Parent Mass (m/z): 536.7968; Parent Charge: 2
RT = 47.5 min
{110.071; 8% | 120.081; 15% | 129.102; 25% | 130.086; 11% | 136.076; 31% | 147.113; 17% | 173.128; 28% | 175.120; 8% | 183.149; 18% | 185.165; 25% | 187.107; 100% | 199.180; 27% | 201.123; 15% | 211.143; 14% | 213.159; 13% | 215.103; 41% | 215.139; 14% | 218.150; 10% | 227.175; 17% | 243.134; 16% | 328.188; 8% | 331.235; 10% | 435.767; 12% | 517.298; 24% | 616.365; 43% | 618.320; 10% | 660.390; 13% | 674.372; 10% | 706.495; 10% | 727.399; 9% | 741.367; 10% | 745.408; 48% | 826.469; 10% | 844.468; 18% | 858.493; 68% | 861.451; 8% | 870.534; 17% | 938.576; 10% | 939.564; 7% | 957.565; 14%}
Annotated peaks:
  129.102 y1-H2O
  130.086 y1-NH3
  147.113 y1
  185.165 int. VL-CO
  187.107 a2
  201.123 y2-NH3
  213.159 int. VL
  215.103 b2
  215.139 int. LE-CO
  218.150 y2
  243.134 int. LE
  328.188 b3
  331.235 y3
  517.298 y5
  616.365 y6
  727.399 y7-H2O
  745.408 y7
  858.493 y8
  957.565 y9
Plausible peptides:
1) DVLEVGELAK (prob. 99%)
Modifications: none | Molecular formula: C47H81N11O17 | Monoisotopic mass: 1071.5812 Da | Mass error: -2.0 ppm | Cleavages seen: 8 of 9 | Observed mass: 1071.579 Da | Order not fixed by the main ion series: G6-E7

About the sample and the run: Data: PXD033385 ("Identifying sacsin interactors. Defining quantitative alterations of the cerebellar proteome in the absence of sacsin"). Species in the dataset: Homo sapiens and Mus musculus. Sample details: strain: C57BL/6; material: cerebellum; genotype: Sacs knockout; extract: whole tissue lysate (8 M urea); method: Orbitrap Exploris 480. The protease used was trypsin. Ion dissociation was performed by HCD.